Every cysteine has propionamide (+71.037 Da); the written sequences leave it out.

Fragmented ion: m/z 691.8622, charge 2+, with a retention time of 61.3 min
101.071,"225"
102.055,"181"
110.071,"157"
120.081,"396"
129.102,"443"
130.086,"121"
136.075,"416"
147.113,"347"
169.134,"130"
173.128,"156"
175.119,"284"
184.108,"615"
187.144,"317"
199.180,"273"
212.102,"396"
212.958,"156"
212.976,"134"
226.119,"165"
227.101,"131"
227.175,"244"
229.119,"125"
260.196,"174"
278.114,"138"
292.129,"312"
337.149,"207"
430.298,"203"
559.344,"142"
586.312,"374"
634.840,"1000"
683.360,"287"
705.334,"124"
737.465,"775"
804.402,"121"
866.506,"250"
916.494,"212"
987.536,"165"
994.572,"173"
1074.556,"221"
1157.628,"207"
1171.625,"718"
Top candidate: NPPSADELEGIIK
Estimated probability: 99%
Modified residues: none | Elemental formula: C60H99N15O22 | Monoisotopic mass: 1381.7089 Da | Bond coverage: 9 of 12 | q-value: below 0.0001 | Source protein: Conserved oligomeric Golgi complex subunit 5 (COG5, A0AAA9TFK3) | Order not shown by the fragments: D6-L8, G10-I11
Peaks accounted for:
102.055: immonium E
129.102: y1-18
130.086: y1-17
147.113: y1
184.108: a2
199.180: internal II-28
212.102: b2
227.175: internal II
260.196: y2
292.129: b3-17
430.298: y4
559.344: y5
586.312: y11^2
634.840: y12^2
916.494: y8
987.536: y9
1074.556: y10
1171.625: y11

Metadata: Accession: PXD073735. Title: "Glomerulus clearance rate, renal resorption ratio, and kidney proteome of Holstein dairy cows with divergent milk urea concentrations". Taxon: Bos taurus. The study asks why Holstein dairy cows with high milk urea concentrations have lower renal clearance of urea, uric acid and creatinine. It compares renal clearance and the kidney cortex and medulla proteome of 9 high-milk-urea cows with 9 low-milk-urea cows kept on the same diet. The sample: strain: German Holstein; material: kidney cortex and medulla; medium: total mixed ration, 15% crude protein. Proteolysis was carried out with trypsin. Measurements were performed with Q Exactive HF as the instrument.